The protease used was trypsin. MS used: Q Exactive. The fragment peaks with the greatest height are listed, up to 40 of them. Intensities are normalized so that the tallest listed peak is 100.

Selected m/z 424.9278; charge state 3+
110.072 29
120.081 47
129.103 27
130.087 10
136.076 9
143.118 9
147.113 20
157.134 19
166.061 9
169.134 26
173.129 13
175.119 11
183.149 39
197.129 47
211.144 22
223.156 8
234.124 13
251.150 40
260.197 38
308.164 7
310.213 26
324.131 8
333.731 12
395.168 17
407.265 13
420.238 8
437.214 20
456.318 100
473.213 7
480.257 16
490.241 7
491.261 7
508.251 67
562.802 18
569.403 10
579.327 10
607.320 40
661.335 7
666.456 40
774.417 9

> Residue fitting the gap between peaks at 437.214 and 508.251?
The gap is 71.037, which matches alanine (A), residue mass 71.037.

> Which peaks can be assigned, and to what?
147.113 → y(1) +K
260.197 → y(2) +L
456.318 → y(4) +PV
569.403 → y(5) +L
666.456 → y(6) +P
333.731 → y(6)^2+
251.150 → b(2) +LH
437.214 → b(4) +GE
508.251 → b(5) +A
607.320 → b(6) +V
129.103 → y(1)-H2O
130.087 → y(1)-NH3
490.241 → b(5)-H2O
223.156 → a(2)
480.257 → a(5)
579.327 → a(6)
169.134 → VP-CO internal
183.149 → PL-CO internal
197.129 → VP internal
211.144 → PL internal
310.213 → VPL internal
324.131 → HGE internal
395.168 → HGEA internal
407.265 → VPLP internal
110.072 → Imm-H

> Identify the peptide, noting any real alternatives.
LHGEAVPLPVLK (confidence 99%)

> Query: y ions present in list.
y1, y2, y4, y5 and y6.

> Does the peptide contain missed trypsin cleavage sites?
No site was missed.

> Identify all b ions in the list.
b2, b4, b5 and b6.